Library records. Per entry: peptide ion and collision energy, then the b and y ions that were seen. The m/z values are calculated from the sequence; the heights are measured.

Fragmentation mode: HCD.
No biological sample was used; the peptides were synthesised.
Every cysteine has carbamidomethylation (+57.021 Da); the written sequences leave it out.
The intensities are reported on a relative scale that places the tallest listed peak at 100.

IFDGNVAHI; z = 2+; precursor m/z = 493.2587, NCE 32
m/z 132.102, Int. 19 y1+
m/z 261.160, Int. 19 b2+
m/z 269.161, Int. 85 y2+
m/z 340.198, Int. 30 y3+
m/z 439.266, Int. 9 y4+
m/z 610.331, Int. 31 y6+
m/z 725.358, Int. 100 y7+
m/z 854.416, Int. 9 b8+
m/z 872.426, Int. 60 y8+

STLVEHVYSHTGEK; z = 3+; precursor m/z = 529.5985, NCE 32
m/z 147.113, Int. 9 y1+
m/z 189.087, Int. 36 b2+
m/z 302.171, Int. 6 b3+
m/z 329.661, Int. 1 y6++
m/z 333.177, Int. 12 y3+
m/z 334.174, Int. 1 b6++
m/z 401.239, Int. 1 b4+
m/z 411.193, Int. 2 y7++
m/z 434.225, Int. 19 y4+
m/z 460.727, Int. 2 y8++
m/z 465.240, Int. 5 b8++
m/z 529.257, Int. 64 y9++
m/z 530.282, Int. 5 b5+
m/z 571.283, Int. 11 y5+
m/z 593.778, Int. 39 y10++
m/z 643.312, Int. 66 y11++
m/z 658.315, Int. 23 y6+
m/z 667.341, Int. 2 b6+
m/z 699.854, Int. 100 y12++
m/z 750.378, Int. 11 y13++
m/z 821.379, Int. 68 y7+
m/z 920.447, Int. 41 y8+
m/z 1057.506, Int. 16 y9+
m/z 1186.549, Int. 12 y10+

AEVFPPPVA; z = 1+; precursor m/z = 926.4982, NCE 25
m/z 286.176, Int. 3 y3+
m/z 300.155, Int. 3 b3+
m/z 383.229, Int. 10 y4+
m/z 447.224, Int. 1 b4+
m/z 480.282, Int. 100 y5+
m/z 544.277, Int. 5 b5+
m/z 627.350, Int. 5 y6+
m/z 641.329, Int. 2 b6+
m/z 837.451, Int. 2 b8+